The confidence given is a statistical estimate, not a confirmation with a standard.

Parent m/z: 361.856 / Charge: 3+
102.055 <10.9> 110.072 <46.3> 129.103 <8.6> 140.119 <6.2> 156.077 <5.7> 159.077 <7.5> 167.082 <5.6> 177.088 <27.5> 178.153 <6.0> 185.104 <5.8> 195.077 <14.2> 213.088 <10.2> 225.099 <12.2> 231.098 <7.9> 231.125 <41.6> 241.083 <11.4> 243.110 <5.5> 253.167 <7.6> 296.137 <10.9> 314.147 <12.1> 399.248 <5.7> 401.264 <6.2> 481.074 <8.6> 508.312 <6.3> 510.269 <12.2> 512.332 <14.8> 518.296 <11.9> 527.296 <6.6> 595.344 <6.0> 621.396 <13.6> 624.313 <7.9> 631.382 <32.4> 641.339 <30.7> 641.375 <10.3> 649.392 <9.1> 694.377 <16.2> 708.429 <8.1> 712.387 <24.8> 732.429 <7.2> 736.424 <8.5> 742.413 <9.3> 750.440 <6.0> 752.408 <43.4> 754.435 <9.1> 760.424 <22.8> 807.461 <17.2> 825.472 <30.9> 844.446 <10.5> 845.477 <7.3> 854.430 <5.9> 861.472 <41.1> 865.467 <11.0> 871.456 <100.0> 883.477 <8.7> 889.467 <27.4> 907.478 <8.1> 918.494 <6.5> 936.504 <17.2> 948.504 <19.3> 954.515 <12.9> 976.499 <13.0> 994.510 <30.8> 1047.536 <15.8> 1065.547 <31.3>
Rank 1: EELRNKHSA
Confidence: firm, 99%
Other candidates: nothing close
Calculated mass: 1082.5469 Da | Matched intensity: 41% | Cleavages seen: 6 of 8 | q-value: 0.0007 | From protein: NADH-cytochrome b5 reductase 3 (CYB5R3, P00387) | Position in protein: 223-231 | Measured neutral mass: 1082.546 Da | Order not shown by the fragments: R4-K6
Ions assigned: 102.055 a1, 110.072 H immonium, 159.077 y2-H2O, 177.088 y2, 231.098 a2, 241.083 b2-H2O, 296.137 y3-H2O, 314.147 y3, 399.248 int(RNK), 510.269 b4-H2O, 512.332 int(LRNK), 624.313 b5-H2O, 694.377 y6-H2O, 712.387 y6, 752.408 b6-H2O, 807.461 y7-H2O, 825.472 y7, 889.467 b7-H2O, 907.478 b7, 936.504 y8-H2O, 954.515 y8, 976.499 b8-H2O, 994.510 b8

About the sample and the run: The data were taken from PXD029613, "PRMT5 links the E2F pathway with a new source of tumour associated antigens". The sample was obtained from Homo sapiens. Experimental condition: strain: HCT116; material: colon cancer cells. The peptides under study were measured in the absence of a protease digestion step. Analysis was carried out on Orbitrap Fusion Lumos.